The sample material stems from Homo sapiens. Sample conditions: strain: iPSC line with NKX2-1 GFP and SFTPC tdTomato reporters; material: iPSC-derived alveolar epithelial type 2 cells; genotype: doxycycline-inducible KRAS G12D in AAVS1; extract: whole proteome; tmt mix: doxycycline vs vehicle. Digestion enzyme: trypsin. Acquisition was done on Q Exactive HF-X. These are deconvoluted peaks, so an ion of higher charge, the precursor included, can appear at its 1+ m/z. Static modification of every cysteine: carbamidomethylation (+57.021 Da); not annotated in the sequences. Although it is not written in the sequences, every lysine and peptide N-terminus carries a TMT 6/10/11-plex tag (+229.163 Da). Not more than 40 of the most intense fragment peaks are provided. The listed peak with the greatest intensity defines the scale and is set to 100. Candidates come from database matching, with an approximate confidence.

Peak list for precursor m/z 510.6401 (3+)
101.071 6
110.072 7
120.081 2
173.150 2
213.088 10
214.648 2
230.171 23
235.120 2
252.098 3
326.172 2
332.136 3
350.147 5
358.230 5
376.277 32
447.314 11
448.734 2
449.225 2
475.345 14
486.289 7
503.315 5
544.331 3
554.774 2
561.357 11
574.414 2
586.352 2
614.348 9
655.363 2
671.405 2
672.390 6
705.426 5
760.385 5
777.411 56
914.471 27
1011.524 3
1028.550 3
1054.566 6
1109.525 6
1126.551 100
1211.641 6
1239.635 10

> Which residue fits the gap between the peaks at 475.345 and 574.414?
The difference is 99.069, which corresponds to valine (V), residue mass 99.068.

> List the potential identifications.
QQQLNDVVK - 99%

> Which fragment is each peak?
mz,ion
101.071,immonium Q
230.171,tag ion
358.230,b1
376.277,y1
475.345,y2
486.289,b2
574.414,y3
586.352,a3
614.348,b3

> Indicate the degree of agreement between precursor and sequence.
The mass error is +0.4 ppm, as the calculated m/z is 510.6399.

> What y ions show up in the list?
y1, y2 and y3.

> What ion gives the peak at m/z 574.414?
mz=574.414; ion=y3; description=the last 3 residues (VVK), charge 1+